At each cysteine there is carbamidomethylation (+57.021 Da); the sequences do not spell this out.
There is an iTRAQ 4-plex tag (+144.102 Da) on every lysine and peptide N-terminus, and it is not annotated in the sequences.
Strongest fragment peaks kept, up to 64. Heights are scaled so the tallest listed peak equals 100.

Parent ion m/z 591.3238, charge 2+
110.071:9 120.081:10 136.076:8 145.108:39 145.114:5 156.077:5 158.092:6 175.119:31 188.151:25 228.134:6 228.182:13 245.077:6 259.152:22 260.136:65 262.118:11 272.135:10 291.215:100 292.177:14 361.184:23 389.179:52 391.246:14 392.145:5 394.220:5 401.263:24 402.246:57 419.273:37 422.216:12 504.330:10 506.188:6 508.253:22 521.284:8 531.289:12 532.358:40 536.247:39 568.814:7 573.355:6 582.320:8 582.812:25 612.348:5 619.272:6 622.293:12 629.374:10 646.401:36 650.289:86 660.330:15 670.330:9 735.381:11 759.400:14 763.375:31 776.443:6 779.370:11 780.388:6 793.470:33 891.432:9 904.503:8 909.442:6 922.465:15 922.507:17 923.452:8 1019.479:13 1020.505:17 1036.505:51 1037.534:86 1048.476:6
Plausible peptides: {"DEFNLQK": "almost certain"}
Modified residues: only the fixed ones | Calculated mass: 1180.6332 Da | Precursor mass error: -0.1 ppm | Intensity explained: 62% | From protein: ER membrane protein complex subunit 1 (Emc1, Q8C7X2) | Location: 532-538 | Measured neutral mass: 1180.633 Da
Peak annotations: imm(F) at 120.081, cleaved tag at 145.108, int. NL at 228.134, b1 at 260.136, int. FN at 262.118, y1 at 291.215, a2 at 361.184, b2 at 389.179, y2-18 at 401.263, y2-17 at 402.246, y2 at 419.273, a3 at 508.253, y3 at 532.358, b3 at 536.247, p-18(2+) at 582.320, p-17(2+) at 582.812, a4 at 622.293, y4-17 at 629.374, y4 at 646.401, b4 at 650.289, a5 at 735.381, b5 at 763.375, y5-17 at 776.443, y5 at 793.470, b6 at 891.432, y6-18 at 904.503, y6 at 922.507

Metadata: Origin (species): Mus musculus. Sample conditions: material: sperm; itraq mix: Cmtm4 knockout and wild type. Proteins were subjected to digestion with trypsin. Spectra were acquired on Q Exactive.